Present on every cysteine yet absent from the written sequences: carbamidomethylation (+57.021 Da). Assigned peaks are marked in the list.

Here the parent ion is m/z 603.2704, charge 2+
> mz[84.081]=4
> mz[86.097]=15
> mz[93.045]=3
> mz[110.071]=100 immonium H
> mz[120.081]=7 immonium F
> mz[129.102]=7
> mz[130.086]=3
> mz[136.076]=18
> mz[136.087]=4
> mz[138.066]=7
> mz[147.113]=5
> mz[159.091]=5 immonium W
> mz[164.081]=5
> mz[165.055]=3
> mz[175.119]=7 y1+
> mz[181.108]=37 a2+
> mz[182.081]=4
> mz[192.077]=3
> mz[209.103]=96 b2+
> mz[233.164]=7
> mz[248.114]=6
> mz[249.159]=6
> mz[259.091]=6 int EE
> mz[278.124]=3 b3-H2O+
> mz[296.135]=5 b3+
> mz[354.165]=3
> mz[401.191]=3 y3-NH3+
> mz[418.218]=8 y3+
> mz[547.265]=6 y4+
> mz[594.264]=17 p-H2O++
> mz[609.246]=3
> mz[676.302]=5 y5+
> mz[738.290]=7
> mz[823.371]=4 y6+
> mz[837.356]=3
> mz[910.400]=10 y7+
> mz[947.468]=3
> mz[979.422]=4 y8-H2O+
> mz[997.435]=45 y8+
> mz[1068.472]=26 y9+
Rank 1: HASSFEEWGR
Estimated probability: 99%
Runners-up: none close
PTMs: none
Formula: C53H72N16O17
Theoretical neutral mass: 1204.5261 Da
Precursor mass error: +0.1 ppm
Matched intensity: 76%
Protein: Zinc finger protein 335 (ZNF335, Q9H4Z2)
Location: 701-710
Protein's organism: Homo sapiens

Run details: This one is from Homo sapiens. Experimental condition: strain: K562; treatment: none (nuclear proteome); extract: nuclear extract, FASP digest; method: label-free, SAX fractionation; fraction: SAX pH 5. Protein cleavage by trypsin. Peptide fragmentation: HCD.